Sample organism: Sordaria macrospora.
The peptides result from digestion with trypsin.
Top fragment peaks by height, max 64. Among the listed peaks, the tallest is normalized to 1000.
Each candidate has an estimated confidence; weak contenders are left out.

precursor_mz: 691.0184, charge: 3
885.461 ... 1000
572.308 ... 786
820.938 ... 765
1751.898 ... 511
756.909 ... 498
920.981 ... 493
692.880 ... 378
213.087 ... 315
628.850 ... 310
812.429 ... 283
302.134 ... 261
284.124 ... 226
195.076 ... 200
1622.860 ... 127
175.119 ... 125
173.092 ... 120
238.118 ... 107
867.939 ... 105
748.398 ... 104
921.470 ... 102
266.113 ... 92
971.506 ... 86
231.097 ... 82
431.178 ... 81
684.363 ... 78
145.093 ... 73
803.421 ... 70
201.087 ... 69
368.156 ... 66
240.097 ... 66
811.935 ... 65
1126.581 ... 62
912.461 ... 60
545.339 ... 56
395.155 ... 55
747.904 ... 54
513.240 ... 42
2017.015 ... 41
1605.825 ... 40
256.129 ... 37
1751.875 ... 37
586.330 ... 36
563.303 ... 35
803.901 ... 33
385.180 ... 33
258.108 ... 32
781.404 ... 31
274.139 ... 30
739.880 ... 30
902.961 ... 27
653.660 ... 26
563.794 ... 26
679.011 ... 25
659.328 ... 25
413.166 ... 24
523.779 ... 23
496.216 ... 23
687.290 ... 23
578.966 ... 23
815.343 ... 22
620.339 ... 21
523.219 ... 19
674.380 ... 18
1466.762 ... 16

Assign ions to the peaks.
885.461 -> y14(2+), 572.308 -> y9(2+), 820.938 -> y13(2+), 1751.898 -> y14-H2O, 756.909 -> y12(2+), 920.981 -> y15(2+), 692.880 -> y11(2+), 213.087 -> b2-H2O, 628.850 -> y10(2+), 812.429 -> y13-NH3(2+), 302.134 -> b3, 284.124 -> b3-H2O, 1622.860 -> y13-H2O, 175.119 -> y1, 173.092 -> TA internal, 748.398 -> y12-NH3(2+), 971.506 -> y16(2+), 231.097 -> b2, 431.178 -> b4, 684.363 -> y11-NH3(2+), 803.421 -> y6, 201.087 -> AE internal, 240.097 -> EQ-H2O internal, 811.935 -> y13-H2O(2+), 1126.581 -> y9-NH3, 912.461 -> y15-NH3(2+), 545.339 -> y4, 747.904 -> y12-H2O(2+), 563.303 -> y9-H2O(2+), 385.180 -> QQQ internal, 258.108 -> EQ internal, 274.139 -> a3, 563.794 -> y9-NH3(2+), 413.166 -> b4-H2O, 523.779 -> y8(2+), 687.290 -> b6, 815.343 -> b7, 620.339 -> y10-NH3(2+), 674.380 -> y5

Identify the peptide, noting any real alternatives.
[+42.0106]-STAEQQQLPSREELKER
ID confidence: firm, 99%
Runners-up: -

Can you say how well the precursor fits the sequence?
The computed m/z is 691.0187; the error is therefore -0.4 ppm.

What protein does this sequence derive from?
SMP domain-containing protein (SMACR_03184, A0A8S9A5M4), residues 2 to 18.